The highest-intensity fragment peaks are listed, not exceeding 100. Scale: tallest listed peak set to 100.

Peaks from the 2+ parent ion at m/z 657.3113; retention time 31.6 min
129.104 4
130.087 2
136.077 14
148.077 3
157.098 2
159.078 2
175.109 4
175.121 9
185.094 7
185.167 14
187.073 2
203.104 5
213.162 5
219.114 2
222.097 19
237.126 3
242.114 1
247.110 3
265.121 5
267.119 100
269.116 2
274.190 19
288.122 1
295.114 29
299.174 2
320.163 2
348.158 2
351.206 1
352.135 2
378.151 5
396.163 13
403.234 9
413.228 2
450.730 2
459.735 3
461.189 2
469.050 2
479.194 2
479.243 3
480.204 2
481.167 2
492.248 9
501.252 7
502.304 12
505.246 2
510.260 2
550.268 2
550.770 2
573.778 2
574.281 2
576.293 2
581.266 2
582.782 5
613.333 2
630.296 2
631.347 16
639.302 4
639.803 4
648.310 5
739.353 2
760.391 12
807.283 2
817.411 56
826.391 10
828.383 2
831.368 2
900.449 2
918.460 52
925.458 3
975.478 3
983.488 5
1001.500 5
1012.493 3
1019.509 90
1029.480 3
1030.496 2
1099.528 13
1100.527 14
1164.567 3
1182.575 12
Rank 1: MYTTGEEVEVR, very strong
Modified residues: none
Formula: C55H88N14O21S
Mass error: +8.5 ppm
Bonds covered: 10 of 10
Protein match: ATP-dependent RNA helicase SUPV3L1, mitochondrial (SUPV3L1, Q8IYB8)
Species: Homo sapiens
Order not shown by the fragments: none
Identified fragments: 267.12 is a(2), 1019.51 is y(9), 817.41 is y(7), 918.46 is y(8), 295.11 is b(2), 274.19 is y(2), 631.35 is y(5), 136.08 is imm(Y), 396.16 is b(3), 760.39 is y(6), 502.30 is y(4), 1182.58 is y(10), 175.12 is y(1), 403.23 is y(3), 185.09 is int TT-18, 501.25 is y(9)-18(2+), 265.12 is int YT, 648.31 is precursor-18(2+), 378.15 is b(3)-18, 1001.50 is y(9)-18, 203.10 is int TT, 582.78 is y(10)-18(2+), 175.11 is int TT-28, 237.13 is int YT-28, 1164.57 is y(10)-18, 459.74 is y(8)(2+), 247.11 is int YT-18, 900.45 is y(8)-18, 450.73 is y(8)-18(2+), 613.33 is y(5)-18, 187.07 is int GE, 510.26 is y(9)(2+), 159.08 is int TG, 288.12 is int TGE

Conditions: Sample organism: Homo sapiens. Method used for fragmentation: HCD.